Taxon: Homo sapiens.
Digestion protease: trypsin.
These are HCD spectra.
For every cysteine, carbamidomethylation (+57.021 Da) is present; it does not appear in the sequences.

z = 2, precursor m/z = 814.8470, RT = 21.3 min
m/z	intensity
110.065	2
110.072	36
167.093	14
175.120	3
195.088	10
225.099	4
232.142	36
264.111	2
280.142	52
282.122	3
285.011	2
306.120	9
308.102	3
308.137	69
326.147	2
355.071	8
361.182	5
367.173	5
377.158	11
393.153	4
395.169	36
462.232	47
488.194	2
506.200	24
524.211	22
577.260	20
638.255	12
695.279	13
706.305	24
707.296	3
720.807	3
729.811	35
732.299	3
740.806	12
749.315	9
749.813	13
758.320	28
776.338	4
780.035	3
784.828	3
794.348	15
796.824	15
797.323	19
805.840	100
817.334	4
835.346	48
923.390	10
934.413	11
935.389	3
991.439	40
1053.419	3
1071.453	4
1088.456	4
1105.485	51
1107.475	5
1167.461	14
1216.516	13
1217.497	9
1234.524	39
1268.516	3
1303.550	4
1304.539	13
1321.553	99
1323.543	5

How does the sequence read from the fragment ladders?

Neutral precursor mass: 1627.679 Da, from m/z 814.8470 at charge 2+.

y ladder from the C-terminus, baseline water + proton = 19.018:
y1 175.120: +156.102 = R
y2 232.142: +57.022 = G
y3 361.182: +129.040 = E
y4 462.232: +101.050 = T
y5 577.260: +115.028 = D
y6 706.305: +129.045 = E
y7 835.346: +129.041 = E
y8 934.413: +99.067 = V
y9 991.439: +57.026 = G
y10 1105.485: +114.046 = N
y11 1234.524: +129.039 = E
y12 1321.553: +87.029 = S
Mass difference, last y ion to MH+: 307.13 = a gap (residues unknown)

b series read N-terminus first; origin at a proton (1.007):
b 308.137: +307.130 = a gap (residues unknown)
b 395.169: +87.032 = S
b 524.211: +129.042 = E
b 638.255: +114.044 = N
b 695.279: +57.024 = G
b 794.348: +99.069 = V
b 923.390: +129.042 = E
b 1167.461: +244.071 = possibly D + E, or M(+15.99) + P (order not shown)
b 1268.516: +101.055 = T
From: last b ion; to: whole peptide (MH+ - H2O); difference: 342.16 = a gap (residues unknown)

Result: <gap 307.130>SENGVEEDTEGR, incomplete where a mass is shown.

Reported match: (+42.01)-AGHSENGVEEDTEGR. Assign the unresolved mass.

The gap of 307.130 is (+42.01)-AGH, calculated 307.128.
Total: 1627.671 Da calculated, 1627.679 Da from the precursor.

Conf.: very high, 99%
Peak labels: y1 175.120 | y2 232.142 | y3 361.182 | y4 462.232 | y5 577.260 | y6 706.305 | y7 835.346 | y8 934.413 | y9 991.439 | y10 1105.485 | y11 1234.524 | y12 1321.553 | y13²⁺ 729.811 | y14²⁺ 758.320 | b3 308.137 | b4 395.169 | b5 524.211 | b6 638.255 | b7 695.279 | b8 794.348 | b9 923.390 | b11 1167.461 | b12 1268.516 | y7-H2O 817.334 | y10-NH3 1088.456 | y11-H2O 1216.516 | y11-NH3 1217.497 | y12-H2O 1303.550 | y12-NH3 1304.539 | y13-H2O²⁺ 720.807 | y14-H2O²⁺ 749.315 | y14-NH3²⁺ 749.813 | b4-H2O 377.158 | b5-H2O 506.200 | b8-H2O 776.338 | a3 280.142 | a4 367.173 | precursor-H2O²⁺ 805.840 | internal GH-CO 167.093 | internal GH 195.088 | internal HS 225.099 | internal GHS-H2O 264.111 | internal GHS 282.122 | immonium H 110.072